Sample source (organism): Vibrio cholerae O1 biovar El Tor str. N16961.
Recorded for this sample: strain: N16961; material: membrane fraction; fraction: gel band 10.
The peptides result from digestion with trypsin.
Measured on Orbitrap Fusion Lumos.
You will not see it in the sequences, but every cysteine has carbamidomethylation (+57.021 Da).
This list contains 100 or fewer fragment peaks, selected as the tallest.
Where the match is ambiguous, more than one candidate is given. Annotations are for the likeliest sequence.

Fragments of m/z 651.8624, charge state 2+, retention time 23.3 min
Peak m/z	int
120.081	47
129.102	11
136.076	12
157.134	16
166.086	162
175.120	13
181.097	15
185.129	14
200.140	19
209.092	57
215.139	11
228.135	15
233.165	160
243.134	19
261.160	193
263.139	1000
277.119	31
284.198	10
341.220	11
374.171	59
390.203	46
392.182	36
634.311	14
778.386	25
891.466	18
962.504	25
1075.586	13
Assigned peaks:
175.120,y_1 +R
778.386,y_7
891.466,y_8 +L
962.504,y_9 +A
1075.586,y_10 +L
228.135,b_2 +NL
341.220,b_3 +L
200.140,a_2
120.081,imm. F
Shortlist:
- NLLALGADFVNR	90%
Calculated mass: 1301.7092 Da
Mass error: +0.8 ppm
Bond coverage: 5 of 11
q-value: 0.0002
Stretches of unproven order: N1-L2, G6-N11